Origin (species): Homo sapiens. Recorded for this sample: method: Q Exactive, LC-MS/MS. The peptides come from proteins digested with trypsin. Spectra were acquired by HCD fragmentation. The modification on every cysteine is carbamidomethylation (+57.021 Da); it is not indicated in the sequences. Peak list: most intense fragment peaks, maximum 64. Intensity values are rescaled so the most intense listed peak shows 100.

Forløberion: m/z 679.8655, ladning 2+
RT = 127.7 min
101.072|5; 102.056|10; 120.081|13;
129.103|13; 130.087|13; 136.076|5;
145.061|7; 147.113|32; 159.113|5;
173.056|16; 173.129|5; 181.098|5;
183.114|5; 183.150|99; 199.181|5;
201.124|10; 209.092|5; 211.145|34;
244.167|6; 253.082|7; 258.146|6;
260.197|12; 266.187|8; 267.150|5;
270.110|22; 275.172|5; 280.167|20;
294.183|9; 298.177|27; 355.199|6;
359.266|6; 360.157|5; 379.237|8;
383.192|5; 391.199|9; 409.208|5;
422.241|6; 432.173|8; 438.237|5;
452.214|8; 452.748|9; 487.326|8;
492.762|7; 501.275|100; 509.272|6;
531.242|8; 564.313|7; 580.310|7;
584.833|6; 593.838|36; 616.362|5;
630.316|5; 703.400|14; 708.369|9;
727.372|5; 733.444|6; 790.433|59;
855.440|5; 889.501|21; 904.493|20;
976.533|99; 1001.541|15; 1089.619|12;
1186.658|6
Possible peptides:
1. (carb)-EPISVSSEQVLK: 99%
Modified residues: carbamylation on the N-terminus
Precursor error: +5.5 ppm
Measured neutral mass: 1357.716 Da
Residues whose order the peaks leave open: none
Fragment ions:
101.072|5 Imm-Q; 102.056|10 Imm-E; 120.081|13 unassigned;
129.103|13 y1-H2O; 130.087|13 y1-NH3; 136.076|5 unassigned;
145.061|7 a1; 147.113|32 y1; 159.113|5 unassigned;
173.056|16 b1; 173.129|5 int. IS-CO; 181.098|5 unassigned;
183.114|5 int. IS-H2O; 183.150|99 int. PI-CO; 199.181|5 unassigned;
201.124|10 int. IS; 209.092|5 unassigned; 211.145|34 int. PI;
244.167|6 unassigned; 253.082|7 unassigned; 258.146|6 unassigned;
260.197|12 y2; 266.187|8 unassigned; 267.150|5 unassigned;
270.110|22 b2; 275.172|5 unassigned; 280.167|20 int. PIS-H2O;
294.183|9 unassigned; 298.177|27 int. PIS; 355.199|6 a3;
359.266|6 y3; 360.157|5 unassigned; 379.237|8 unassigned;
383.192|5 b3; 391.199|9 unassigned; 409.208|5 unassigned;
422.241|6 unassigned; 432.173|8 int. SSEQ; 438.237|5 unassigned;
452.214|8 b4-H2O; 452.748|9 unassigned; 487.326|8 y4;
492.762|7 unassigned; 501.275|100 unassigned; 509.272|6 unassigned;
531.242|8 unassigned; 564.313|7 unassigned; 580.310|7 unassigned;
584.833|6 y11-H2O++; 593.838|36 y11++; 616.362|5 y5;
630.316|5 unassigned; 703.400|14 y6; 708.369|9 unassigned;
727.372|5 unassigned; 733.444|6 unassigned; 790.433|59 y7;
855.440|5 unassigned; 889.501|21 y8; 904.493|20 unassigned;
976.533|99 y9; 1001.541|15 unassigned; 1089.619|12 y10;
1186.658|6 unassigned